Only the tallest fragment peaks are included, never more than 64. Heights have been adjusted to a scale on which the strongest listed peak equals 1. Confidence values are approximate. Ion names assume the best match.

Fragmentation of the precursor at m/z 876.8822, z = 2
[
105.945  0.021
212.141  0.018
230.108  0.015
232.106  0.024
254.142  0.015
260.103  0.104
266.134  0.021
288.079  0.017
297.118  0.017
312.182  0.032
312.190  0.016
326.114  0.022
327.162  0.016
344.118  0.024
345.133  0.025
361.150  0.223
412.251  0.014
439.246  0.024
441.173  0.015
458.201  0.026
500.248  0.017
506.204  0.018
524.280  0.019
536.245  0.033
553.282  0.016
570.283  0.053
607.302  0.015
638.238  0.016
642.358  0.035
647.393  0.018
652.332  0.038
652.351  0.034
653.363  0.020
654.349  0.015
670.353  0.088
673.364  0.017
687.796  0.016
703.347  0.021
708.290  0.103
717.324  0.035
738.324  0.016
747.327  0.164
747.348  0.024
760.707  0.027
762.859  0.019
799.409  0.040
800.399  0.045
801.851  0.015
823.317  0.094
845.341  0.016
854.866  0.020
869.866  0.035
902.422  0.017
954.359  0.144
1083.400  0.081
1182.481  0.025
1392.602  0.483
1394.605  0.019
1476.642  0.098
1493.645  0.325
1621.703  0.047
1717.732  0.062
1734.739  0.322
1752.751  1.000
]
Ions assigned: 536.245: y4, 708.290: y6, 823.317: y7, 954.359: y8, 1083.400: y9, 1392.602: y12, 1493.645: y13, 747.327: y13++, 1621.703: y14, 260.103: b2, 361.150: b3, 458.201: b4, 670.353: b6, 687.796: y12-H2O++, 738.324: y13-H2O++, 441.173: b4-NH3, 642.358: a6, 1752.751: parent, 288.079: int(DGD), 312.190: int(TPL), 327.162: int(QTP)
Candidate sequences:
1. MQTPLVEMDGDEMTR (0.99)
Formula: C70H117N19O27S3
Backbone bonds with an ion: 9 of 14
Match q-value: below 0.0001
Stretches of unproven order: L5-V6, G10-D11, E12-R15

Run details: Enzyme used for proteolysis: trypsin.